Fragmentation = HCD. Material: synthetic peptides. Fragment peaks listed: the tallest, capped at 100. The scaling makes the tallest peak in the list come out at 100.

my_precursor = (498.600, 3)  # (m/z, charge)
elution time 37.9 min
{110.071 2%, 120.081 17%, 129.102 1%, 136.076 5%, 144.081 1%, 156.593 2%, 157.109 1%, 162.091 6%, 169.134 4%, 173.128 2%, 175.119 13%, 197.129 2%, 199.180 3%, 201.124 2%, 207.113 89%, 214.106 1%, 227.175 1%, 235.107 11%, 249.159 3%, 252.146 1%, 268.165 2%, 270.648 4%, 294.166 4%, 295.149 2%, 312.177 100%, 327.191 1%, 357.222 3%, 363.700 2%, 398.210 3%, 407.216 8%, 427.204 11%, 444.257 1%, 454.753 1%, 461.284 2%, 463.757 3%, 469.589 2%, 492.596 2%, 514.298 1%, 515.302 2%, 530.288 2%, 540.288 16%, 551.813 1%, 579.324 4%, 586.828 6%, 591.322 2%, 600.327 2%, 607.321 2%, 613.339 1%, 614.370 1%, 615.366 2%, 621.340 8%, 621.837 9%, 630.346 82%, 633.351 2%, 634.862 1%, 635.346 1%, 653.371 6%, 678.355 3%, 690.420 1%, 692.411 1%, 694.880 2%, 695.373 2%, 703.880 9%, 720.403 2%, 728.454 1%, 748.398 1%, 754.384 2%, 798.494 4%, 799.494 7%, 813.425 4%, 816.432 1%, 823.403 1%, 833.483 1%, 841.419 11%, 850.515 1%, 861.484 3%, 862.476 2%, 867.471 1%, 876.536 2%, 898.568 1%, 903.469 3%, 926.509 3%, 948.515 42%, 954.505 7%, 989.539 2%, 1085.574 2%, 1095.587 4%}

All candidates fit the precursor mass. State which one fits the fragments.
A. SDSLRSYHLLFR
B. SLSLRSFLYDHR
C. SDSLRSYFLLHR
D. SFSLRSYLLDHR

Option D. Compare the matched b and y ions: 2 for A, 7 for B, 4 for C and 20 for D.

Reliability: high
Interpreted peaks: 175.119 = y1, 312.177 = y2, 156.593 = y2^2, 427.204 = y3, 214.106 = y3^2, 540.288 = y4, 270.648 = y4^2, 653.371 = y5, 327.191 = y5^2, 816.432 = y6, 903.469 = y7, 530.288 = y8^2, 586.828 = y9^2, 630.346 = y10^2, 703.880 = y11^2, 469.589 = y11^3, 235.107 = b2, 591.322 = b5, 678.355 = b6, 841.419 = b7, 954.505 = b8, 157.109 = y1-18, 294.166 = y2-18, 295.149 = y2-17, 621.340 = y10-18^2, 621.837 = y10-17^2, 694.880 = y11-18^2, 695.373 = y11-17^2, 823.403 = b7-18, 207.113 = a2, 813.425 = a7, 926.509 = a8, 492.596 = p-18^3, 173.128 = internal SL-28, 199.180 = internal LL-28, 201.124 = internal SL, 227.175 = internal LL, 357.222 = internal SLR, 444.257 = internal SLRS, 110.071 = H immonium, 120.081 = F immonium, 136.076 = Y immonium